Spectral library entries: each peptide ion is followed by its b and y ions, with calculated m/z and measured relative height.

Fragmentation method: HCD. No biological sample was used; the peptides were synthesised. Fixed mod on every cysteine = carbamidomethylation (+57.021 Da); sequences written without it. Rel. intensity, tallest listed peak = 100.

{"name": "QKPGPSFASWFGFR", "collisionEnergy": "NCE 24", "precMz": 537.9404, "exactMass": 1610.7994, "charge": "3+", "peak_list": [[175.119, 2, "y1"], [263.642, 7, "y4++"], [322.187, 4, "y2"], [356.682, 12, "y5++"], [371.698, 7, "b7++"], [379.209, 48, "y3"], [400.198, 7, "y6++"], [407.216, 10, "b8++"], [435.716, 2, "y7++"], [450.732, 6, "b9++"], [509.251, 3, "y8++"], [526.277, 100, "y4"], [543.772, 4, "b10++"], [595.320, 4, "b6"], [601.293, 2, "y10++"], [678.330, 31, "y12++"], [712.357, 36, "y5"], [742.388, 9, "b7"], [799.389, 58, "y6"], [813.425, 7, "b8"], [870.426, 19, "y7"], [900.457, 7, "b9"], [1017.494, 3, "y8"], [1086.537, 2, "b10"], [1104.526, 2, "y9"]]}

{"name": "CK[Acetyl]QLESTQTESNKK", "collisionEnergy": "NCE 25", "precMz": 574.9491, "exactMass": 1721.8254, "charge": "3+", "peak_list": [[147.113, 20, "y1"], [275.208, 2, "y2"], [331.143, 28, "b2"], [351.168, 13, "b5++"], [353.690, 12, "y6++"], [394.684, 5, "b6++"], [417.719, 12, "y7++"], [459.202, 13, "b3"], [468.243, 20, "y8++"], [476.283, 12, "y4"], [511.759, 35, "y9++"], [559.761, 10, "b9++"], [572.286, 23, "b4"], [576.281, 22, "y10++"], [605.325, 22, "y5"], [632.823, 40, "y11++"], [696.852, 100, "y12++"], [701.329, 30, "b5"], [706.373, 59, "y6"], [781.905, 8, "y13++"], [788.361, 18, "b6"], [834.432, 21, "y7"], [889.408, 5, "b7"], [935.479, 3, "y8"]]}

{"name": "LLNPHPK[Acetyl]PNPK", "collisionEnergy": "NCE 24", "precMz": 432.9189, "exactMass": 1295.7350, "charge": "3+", "peak_list": [[227.175, 14, "b2"], [228.134, 3, "y4++"], [244.166, 5, "y2"], [341.218, 2, "b3"], [361.713, 16, "y6++"], [430.243, 100, "y7++"], [455.261, 6, "y4"], [478.769, 44, "y8++"], [535.791, 58, "y9++"], [592.333, 80, "y10++"], [625.367, 1, "y5"], [722.420, 32, "y6"], [859.478, 3, "y7"], [956.531, 2, "y8"]]}